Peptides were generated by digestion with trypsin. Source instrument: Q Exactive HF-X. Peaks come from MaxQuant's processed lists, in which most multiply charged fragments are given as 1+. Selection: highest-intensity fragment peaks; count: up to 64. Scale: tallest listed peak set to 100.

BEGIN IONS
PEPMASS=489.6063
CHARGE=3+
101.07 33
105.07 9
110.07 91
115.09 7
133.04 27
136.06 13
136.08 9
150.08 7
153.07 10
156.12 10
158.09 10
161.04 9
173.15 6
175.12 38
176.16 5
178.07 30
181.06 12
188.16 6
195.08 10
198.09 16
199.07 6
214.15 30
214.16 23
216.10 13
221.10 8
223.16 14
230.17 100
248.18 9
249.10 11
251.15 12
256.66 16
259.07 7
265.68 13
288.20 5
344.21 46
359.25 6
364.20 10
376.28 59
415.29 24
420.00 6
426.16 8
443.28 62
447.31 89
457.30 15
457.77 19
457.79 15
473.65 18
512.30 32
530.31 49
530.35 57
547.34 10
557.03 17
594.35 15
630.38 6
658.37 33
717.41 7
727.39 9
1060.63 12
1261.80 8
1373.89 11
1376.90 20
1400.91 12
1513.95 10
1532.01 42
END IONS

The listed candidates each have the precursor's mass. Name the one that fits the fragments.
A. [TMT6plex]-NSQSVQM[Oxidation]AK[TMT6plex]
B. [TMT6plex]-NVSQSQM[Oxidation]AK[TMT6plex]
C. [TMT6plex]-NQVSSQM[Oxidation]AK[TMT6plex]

It's B: [TMT6plex]-NVSQSQM[Oxidation]AK[TMT6plex].

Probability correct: 99%
Peaks accounted for:
230.17  whole tag
447.31  y2
443.28  b2
376.28  y1
530.35  y3-CH4SO
530.31  b3
344.21  b1
658.37  b4
101.07  Q immonium
512.30  b3-H2O
415.29  a2
594.35  y3
727.39  b5-H2O
630.38  a4
359.25  y1-NH3